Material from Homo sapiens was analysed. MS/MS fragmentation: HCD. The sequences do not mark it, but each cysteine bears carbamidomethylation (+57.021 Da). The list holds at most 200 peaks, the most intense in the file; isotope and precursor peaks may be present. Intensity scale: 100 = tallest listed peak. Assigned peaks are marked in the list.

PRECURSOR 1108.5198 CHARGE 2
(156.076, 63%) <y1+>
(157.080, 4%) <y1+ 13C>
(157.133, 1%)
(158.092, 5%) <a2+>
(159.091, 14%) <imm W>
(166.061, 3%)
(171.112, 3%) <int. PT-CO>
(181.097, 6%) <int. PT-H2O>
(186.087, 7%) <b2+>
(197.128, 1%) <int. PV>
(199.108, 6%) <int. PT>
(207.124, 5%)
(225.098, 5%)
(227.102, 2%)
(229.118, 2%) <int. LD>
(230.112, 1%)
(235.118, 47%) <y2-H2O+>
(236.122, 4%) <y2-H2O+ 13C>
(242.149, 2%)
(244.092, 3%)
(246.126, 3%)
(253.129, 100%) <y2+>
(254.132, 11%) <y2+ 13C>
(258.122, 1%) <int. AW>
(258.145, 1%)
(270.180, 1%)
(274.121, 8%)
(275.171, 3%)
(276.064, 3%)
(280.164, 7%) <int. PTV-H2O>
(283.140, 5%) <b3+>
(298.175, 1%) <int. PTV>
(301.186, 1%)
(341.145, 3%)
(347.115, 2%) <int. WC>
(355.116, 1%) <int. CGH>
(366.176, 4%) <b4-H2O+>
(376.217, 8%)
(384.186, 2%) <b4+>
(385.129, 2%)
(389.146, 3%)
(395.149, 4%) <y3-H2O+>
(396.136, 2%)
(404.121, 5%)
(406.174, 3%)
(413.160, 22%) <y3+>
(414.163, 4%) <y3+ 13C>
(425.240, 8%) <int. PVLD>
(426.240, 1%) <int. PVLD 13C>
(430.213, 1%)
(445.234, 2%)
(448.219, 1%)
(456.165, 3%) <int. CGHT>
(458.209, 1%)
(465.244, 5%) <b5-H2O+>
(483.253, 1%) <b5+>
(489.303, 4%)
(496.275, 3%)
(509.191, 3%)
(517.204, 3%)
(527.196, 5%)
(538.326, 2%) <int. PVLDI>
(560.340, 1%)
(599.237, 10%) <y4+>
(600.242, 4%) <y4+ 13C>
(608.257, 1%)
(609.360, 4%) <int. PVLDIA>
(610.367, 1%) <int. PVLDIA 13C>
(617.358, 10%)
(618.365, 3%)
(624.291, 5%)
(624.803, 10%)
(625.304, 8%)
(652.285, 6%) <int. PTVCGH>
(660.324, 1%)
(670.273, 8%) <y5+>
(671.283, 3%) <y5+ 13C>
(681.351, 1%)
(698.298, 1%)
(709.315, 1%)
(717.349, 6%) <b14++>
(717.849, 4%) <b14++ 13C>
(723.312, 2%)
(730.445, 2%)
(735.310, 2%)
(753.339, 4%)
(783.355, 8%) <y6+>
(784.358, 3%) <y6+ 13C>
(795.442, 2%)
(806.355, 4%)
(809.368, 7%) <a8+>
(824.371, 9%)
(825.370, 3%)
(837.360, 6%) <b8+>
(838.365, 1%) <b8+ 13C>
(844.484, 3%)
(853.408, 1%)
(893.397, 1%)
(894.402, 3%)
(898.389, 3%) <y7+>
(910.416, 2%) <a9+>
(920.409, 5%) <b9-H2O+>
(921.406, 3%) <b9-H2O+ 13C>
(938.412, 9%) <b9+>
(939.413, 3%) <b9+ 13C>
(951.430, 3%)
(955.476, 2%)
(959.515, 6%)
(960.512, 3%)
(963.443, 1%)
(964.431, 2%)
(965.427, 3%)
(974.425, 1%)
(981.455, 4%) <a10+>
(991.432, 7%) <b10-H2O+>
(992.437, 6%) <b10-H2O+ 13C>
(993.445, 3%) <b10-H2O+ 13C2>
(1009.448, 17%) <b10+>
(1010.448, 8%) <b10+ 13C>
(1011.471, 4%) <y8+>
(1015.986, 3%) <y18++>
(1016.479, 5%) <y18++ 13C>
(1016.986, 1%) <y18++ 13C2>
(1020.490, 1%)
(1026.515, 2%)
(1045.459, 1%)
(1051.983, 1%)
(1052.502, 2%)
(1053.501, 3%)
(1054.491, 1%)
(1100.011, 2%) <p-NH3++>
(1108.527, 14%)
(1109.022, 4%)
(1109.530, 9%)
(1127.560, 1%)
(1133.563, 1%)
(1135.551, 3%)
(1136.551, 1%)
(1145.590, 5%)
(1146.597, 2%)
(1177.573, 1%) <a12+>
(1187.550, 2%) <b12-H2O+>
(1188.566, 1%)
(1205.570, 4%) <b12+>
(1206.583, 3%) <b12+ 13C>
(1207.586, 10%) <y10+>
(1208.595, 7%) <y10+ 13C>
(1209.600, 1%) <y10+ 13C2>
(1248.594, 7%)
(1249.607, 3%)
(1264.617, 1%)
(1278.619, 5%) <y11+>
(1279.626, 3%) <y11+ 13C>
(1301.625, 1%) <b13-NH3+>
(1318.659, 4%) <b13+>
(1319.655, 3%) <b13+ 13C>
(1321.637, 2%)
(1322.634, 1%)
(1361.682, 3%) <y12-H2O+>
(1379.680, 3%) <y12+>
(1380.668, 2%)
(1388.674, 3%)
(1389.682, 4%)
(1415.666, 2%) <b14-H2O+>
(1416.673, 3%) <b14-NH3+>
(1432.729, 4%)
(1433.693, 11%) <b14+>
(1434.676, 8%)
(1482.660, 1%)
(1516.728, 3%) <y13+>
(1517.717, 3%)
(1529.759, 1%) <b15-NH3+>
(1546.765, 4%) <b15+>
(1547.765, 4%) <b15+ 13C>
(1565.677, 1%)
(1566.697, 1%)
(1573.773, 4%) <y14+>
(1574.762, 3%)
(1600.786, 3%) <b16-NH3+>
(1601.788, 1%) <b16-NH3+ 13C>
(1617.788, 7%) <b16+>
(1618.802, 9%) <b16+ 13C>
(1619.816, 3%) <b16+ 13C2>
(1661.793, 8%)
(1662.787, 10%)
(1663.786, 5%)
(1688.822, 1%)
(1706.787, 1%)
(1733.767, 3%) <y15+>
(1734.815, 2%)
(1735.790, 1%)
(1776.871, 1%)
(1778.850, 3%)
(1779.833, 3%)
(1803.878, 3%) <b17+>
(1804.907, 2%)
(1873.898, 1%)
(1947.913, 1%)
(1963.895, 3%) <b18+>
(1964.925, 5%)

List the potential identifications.
NAPTVCGHTAPVLDIAWCPH (near certain)

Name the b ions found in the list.
b2, b3, b4, b5, b8, b9, b10, b12, b13, b14, b15, b16, b17 and b18.